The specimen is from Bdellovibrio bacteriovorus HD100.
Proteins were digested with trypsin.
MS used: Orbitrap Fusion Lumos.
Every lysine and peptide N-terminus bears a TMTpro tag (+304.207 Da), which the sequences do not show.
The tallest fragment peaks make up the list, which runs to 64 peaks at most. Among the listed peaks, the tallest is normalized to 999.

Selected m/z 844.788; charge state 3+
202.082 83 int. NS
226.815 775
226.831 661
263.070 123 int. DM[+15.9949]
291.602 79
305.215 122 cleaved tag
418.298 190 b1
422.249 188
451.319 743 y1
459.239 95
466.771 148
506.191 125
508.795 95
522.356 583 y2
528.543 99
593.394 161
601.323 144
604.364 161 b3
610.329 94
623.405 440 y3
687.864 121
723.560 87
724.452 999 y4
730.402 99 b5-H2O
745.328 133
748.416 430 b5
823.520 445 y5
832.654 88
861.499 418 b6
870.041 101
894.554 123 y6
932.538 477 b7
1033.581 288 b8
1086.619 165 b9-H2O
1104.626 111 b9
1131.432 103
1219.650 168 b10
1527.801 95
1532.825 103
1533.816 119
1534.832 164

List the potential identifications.
IADGSIATADM[+15.9949]ANSAVTTAK (99%)

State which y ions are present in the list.
y1, y2, y3, y4, y5 and y6.